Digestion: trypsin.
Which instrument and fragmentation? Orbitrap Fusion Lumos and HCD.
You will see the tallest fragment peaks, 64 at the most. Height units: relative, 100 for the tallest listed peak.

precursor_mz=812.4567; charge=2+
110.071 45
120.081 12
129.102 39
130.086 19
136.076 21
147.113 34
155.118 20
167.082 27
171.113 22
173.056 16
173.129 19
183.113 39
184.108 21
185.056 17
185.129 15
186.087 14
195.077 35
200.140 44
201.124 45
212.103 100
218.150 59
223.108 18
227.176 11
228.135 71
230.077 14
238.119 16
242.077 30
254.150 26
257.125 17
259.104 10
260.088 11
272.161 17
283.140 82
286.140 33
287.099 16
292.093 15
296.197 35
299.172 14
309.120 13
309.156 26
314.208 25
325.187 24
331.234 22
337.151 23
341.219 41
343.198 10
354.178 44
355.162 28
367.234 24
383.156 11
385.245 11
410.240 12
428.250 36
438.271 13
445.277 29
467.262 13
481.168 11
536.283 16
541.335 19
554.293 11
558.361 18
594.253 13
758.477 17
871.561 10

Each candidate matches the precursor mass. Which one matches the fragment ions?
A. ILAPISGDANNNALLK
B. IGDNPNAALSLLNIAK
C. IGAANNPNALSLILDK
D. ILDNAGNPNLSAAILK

Pick B, IGDNPNAALSLLNIAK. Matched fragment ions of the b and y series: 3 for A, 9 for B, 2 for C and 2 for D.

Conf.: 99%
Annotated peaks: [(283.14, "PNA internal"), (218.15, "y2"), (201.12, "y2-NH3"), (200.14, "y2-H2O"), (354.18, "PNAA internal"), (341.22, "LLN internal"), (129.10, "y1-H2O"), (428.25, "y4-NH3"), (147.11, "y1"), (286.14, "b3"), (445.28, "y4"), (254.15, "ALS-H2O internal"), (314.21, "y3-NH3"), (171.11, "b2"), (331.23, "y3"), (541.34, "y5-NH3"), (130.09, "y1-NH3"), (558.36, "y5"), (758.48, "y7"), (257.13, "NAA internal"), (272.16, "ALS internal"), (287.10, "GDN internal"), (299.17, "NIA internal"), (467.26, "PNAAL internal"), (594.25, "b6-NH3"), (385.25, "ALSL internal"), (383.16, "b4-NH3"), (554.29, "PNAALS internal"), (343.20, "AALS internal"), (871.56, "y8")]